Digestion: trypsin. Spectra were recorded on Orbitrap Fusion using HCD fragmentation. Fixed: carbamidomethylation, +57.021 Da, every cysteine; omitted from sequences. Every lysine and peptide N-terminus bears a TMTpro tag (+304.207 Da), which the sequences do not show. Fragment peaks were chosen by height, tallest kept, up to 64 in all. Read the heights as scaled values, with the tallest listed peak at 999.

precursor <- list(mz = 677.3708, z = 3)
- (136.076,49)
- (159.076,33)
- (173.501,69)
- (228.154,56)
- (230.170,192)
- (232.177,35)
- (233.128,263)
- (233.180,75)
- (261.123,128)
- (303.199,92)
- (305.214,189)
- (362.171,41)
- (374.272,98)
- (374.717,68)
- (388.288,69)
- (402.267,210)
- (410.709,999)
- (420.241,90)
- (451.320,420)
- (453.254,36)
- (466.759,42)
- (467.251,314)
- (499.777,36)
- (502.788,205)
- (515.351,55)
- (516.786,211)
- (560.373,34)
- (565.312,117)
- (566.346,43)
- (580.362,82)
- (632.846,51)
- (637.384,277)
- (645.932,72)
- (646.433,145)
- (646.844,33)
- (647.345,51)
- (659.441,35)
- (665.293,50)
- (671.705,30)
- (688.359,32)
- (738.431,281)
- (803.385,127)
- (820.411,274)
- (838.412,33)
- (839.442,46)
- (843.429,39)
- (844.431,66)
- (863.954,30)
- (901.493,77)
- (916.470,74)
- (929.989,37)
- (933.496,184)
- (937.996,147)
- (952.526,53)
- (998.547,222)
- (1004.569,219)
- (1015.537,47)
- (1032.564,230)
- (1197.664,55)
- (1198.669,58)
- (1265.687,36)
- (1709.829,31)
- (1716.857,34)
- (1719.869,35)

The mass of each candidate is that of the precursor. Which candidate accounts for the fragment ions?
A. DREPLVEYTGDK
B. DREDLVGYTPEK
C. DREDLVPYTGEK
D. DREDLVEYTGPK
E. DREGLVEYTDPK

C

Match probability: 99%
Fragment annotation:
451.320,y1 +K
580.362,y2 +E
637.384,y3 +G
738.431,y4 +T
901.493,y5 +Y
998.547,y6 +P
499.777,y6++
420.241,b1 +D
820.411,b4 +RED
410.709,b4++
933.496,b5 +L
467.251,b5++
1032.564,b6 +V
516.786,b6++
565.312,b7++ +P
646.844,b8++ +Y
688.359,b3-NH3
803.385,b4-NH3
916.470,b5-NH3
1015.537,b6-NH3
1004.569,a6
159.076,internal-TG
233.128,internal-PY-CO
261.123,internal-PY
362.171,internal-PYT
136.076,immonium Y
305.214,cleaved tag
647.345,b8++ M+1